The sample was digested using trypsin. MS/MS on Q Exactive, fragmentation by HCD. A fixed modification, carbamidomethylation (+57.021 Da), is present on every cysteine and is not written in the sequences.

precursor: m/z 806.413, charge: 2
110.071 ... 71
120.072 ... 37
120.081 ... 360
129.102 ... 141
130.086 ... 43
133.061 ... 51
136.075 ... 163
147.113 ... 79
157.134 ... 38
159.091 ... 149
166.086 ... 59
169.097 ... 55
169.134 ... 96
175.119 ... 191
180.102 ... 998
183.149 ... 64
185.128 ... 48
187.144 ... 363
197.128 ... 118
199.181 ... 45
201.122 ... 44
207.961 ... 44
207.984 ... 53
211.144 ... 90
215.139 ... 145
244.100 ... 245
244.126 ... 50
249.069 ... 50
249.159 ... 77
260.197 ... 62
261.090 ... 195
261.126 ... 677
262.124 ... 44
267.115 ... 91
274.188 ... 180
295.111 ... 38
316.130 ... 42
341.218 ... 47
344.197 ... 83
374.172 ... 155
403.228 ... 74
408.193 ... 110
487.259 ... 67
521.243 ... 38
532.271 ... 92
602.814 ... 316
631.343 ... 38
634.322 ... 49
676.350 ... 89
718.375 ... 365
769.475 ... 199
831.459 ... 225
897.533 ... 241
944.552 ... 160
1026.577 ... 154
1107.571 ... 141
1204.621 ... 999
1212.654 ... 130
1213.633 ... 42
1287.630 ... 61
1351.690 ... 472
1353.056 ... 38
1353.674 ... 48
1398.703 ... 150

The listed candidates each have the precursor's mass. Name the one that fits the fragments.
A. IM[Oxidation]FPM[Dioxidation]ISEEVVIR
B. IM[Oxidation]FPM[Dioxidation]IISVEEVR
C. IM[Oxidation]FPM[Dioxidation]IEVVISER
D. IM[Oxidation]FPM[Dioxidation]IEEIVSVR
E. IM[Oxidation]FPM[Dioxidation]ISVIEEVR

B fits best. b and y ions matched in the spectrum: 10 for A, 15 for B, 10 for C, 11 for D and 13 for E.

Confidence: 0.90
Annotated peaks:
* 120.081 = F immonium
* 175.119 = y(1)+
* 197.128 = b(2)-CH4SO+
* 201.122 = internal IS
* 261.090 = internal PM[Dioxidation]
* 261.126 = b(2)+
* 267.115 = internal M[Oxidation]F-CO
* 274.188 = y(2)+
* 295.111 = internal M[Oxidation]F
* 344.197 = b(3)-CH4SO+
* 374.172 = internal PM[Dioxidation]I
* 403.228 = y(3)+
* 408.193 = b(3)+
* 487.259 = internal PM[Dioxidation]II
* 521.243 = internal FPM[Dioxidation]I
* 532.271 = y(4)+
* 602.814 = y(10)++
* 631.343 = y(5)+
* 676.350 = y(11)++
* 718.375 = y(6)+
* 831.459 = y(7)+
* 944.552 = y(8)+
* 1107.571 = y(9)+
* 1204.621 = y(10)+
* 1351.690 = y(11)+